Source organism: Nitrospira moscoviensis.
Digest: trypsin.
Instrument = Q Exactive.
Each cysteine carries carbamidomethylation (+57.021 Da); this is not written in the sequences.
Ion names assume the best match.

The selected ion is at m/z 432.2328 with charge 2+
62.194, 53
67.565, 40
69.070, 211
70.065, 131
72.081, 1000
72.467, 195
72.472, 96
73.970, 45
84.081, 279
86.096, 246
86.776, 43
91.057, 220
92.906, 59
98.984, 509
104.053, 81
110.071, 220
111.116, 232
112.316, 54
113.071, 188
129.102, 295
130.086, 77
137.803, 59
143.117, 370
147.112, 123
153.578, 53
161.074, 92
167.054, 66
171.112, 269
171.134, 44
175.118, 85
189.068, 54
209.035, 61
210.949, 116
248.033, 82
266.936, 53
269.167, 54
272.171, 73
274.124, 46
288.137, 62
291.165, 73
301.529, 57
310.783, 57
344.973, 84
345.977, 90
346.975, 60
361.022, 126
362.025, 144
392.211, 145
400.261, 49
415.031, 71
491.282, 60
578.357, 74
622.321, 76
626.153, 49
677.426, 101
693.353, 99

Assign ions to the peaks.
147.112 (y(1)), 291.165 (y(3)), 392.211 (y(4)), 491.282 (y(5)), 622.321 (y(6)), 693.353 (y(7)), 171.112 (b(2)), 129.102 (y(1)-H2O), 130.086 (y(1)-NH3), 143.117 (a(2)), 72.081 (imm V), 84.081 (imm K-NH3), 104.053 (imm M)

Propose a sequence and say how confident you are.
VAAMVTGSK, 99%